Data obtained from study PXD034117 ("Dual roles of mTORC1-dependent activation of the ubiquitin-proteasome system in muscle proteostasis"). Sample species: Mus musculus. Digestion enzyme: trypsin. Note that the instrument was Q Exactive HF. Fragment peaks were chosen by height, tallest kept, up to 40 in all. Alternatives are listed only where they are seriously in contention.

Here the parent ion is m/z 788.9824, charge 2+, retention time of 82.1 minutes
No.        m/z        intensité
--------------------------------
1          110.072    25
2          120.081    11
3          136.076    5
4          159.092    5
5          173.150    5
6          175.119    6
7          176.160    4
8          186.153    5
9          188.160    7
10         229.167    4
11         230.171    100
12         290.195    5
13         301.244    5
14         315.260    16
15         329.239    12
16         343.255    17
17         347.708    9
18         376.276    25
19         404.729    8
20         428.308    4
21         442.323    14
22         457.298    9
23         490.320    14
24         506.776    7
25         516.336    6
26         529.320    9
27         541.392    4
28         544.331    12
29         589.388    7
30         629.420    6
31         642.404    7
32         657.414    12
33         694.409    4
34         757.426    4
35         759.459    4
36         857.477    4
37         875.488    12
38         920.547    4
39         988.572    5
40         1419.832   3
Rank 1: (tmt)-LNSLMSLVNK(tmt) - 0.99
Molecular formula: C64[13C]8H127N15[15N]2O19S | Theoretical neutral mass: 1575.9424 Da | Error: +5.0 ppm | Share of listed intensity explained: 59% | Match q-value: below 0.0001 | Source protein: 26S proteasome non-ATPase regulatory subunit 12 (Psmd12, Q9D8W5) | Position in protein: 432-441 | Species: Mus musculus | Residues the ladder does not order: M5-S6
Ions assigned: 376.28 y1, 490.32 y2, 589.39 y3, 920.55 y6, 343.26 b1, 457.30 b2, 544.33 b3, 657.41 b4, 875.49 b6, 988.57 b7, 857.48 b6-H2O, 315.26 a1, 516.34 a3, 629.42 a4, 230.17 whole tag